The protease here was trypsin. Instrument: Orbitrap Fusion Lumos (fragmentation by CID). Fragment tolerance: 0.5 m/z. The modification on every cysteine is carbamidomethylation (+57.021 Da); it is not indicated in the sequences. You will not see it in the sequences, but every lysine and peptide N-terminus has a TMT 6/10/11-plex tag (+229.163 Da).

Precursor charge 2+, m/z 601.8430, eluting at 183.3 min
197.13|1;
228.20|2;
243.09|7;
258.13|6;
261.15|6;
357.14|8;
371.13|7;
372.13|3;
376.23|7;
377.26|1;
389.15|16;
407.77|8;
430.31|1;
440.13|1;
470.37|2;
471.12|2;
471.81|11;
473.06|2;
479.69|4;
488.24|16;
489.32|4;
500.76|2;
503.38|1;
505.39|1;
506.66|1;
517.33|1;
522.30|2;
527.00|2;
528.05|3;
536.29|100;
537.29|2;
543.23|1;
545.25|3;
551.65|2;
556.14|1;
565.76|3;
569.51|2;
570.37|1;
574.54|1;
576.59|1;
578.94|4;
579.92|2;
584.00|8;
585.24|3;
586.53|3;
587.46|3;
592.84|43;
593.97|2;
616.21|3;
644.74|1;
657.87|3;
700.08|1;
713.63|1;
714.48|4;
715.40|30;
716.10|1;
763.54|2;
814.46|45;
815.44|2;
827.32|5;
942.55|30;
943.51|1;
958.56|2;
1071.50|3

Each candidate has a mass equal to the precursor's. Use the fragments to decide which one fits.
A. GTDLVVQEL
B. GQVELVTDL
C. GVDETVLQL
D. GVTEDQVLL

Final answer: A, GTDLVVQEL. b and y ion matches: 11 for A, 1 for B, 2 for C and 5 for D.

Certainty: 99%
Peak assignments:
b6	814.46
precursor-H2O++	592.84
b5	715.40
b7	942.55
y3	389.15
y4	488.24
y3-H2O	371.13
y2-H2O	243.09
y2	261.15
y4 isotope	489.32
b4	616.21
b8	1071.50
y5	587.46
y4-NH3	471.12
b7 isotope	943.51